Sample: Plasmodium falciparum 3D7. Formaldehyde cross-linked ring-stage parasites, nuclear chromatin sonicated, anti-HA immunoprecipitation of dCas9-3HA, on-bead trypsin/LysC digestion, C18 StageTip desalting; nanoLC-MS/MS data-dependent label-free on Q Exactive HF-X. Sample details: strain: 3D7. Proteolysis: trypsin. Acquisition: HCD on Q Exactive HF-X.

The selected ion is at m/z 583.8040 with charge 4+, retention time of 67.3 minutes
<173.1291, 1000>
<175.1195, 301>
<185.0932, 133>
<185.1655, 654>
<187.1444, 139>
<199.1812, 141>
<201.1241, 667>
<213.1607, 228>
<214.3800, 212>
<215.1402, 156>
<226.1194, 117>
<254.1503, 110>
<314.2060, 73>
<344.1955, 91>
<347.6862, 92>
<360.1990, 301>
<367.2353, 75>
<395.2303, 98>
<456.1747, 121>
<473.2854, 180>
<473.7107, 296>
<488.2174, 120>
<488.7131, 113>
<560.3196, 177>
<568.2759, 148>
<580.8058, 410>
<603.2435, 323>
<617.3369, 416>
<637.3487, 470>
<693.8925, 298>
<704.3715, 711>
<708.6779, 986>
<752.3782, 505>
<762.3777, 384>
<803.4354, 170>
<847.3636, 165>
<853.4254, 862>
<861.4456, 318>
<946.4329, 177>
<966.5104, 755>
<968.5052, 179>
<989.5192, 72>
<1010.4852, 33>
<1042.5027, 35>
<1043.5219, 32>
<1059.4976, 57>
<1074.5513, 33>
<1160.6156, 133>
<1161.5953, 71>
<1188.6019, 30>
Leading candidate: DPENFPFVIIGNKVDETNKR (prob. 99%)
Modified residues: none
Error: +0.4 ppm
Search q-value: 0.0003
Protein match: Ras-related protein RAB7 (PF3D7_0903200, C0H516)
Location: 114-133
Measured neutral mass: 2331.187 Da
Residues whose order the peaks leave open: D1-N4, P6-F7, G11-K13, D15-K19
Peak labels: y1 at 175.1195 | a2 at 185.0932 | PFV internal at 344.1955 | b4 at 456.1747 | PENF internal at 488.2174 | y10 2+ at 580.8058 | b5 at 603.2435 | y11 2+ at 637.3487 | y12 2+ at 693.8925 | y6 at 762.3777 | b7 at 847.3636 | y7 at 861.4456 | b8 at 946.4329 | y10 at 1160.6156